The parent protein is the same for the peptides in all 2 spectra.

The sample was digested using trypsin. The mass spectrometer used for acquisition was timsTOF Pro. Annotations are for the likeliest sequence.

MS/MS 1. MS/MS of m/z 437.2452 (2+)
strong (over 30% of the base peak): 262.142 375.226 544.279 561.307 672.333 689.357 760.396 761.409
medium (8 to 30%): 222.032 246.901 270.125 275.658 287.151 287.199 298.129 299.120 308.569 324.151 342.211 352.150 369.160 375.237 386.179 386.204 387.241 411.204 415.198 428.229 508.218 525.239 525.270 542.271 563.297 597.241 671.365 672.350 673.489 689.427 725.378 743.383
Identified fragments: y_2 (262.142); y_3 (375.226); internal WLD (415.198); internal QWL (428.229); y_4-NH3 (544.279); y_4 (561.307); y_5-NH3 (672.333); y_5 (689.357); y_6-NH3 (743.383); y_6 (760.396)
Candidate sequences:
  IAQWLDK (99%)

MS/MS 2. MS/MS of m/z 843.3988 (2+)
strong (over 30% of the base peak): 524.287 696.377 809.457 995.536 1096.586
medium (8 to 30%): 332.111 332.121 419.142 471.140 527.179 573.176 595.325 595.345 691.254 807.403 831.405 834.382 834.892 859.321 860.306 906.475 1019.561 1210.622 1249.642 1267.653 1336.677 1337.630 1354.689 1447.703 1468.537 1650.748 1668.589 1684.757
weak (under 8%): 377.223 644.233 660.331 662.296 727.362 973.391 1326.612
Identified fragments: b_3 (332.111); y_3 (377.223); b_4 (419.142); y_4 (524.287); b_6-NH3 (573.176); y_5 (595.325); b_7 (691.254); y_6 (696.377); y_7 (809.457); precursor-H2O²⁺ (834.382); precursor-NH3²⁺ (834.892); b_8-H2O (859.321); b_8-NH3 (860.306); b_9-NH3 (973.391); y_8 (995.536); y_9 (1096.586); y_10 (1210.622); y_11-H2O (1249.642); y_11 (1267.653); y_12-H2O (1336.677); y_12-NH3 (1337.630); y_12 (1354.689)
Candidate sequences:
  SDESGNTWLTAFVMK (99%)

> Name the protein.
Alpha-2-macroglobulin-like (LOC116038854, A0A8C9Y2E2, Sander lucioperca).

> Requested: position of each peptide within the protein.
IAQWLDK (172-178), SDESGNTWLTAFVMK (1062-1076).

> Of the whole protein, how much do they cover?
22 of 1488 residues (1%).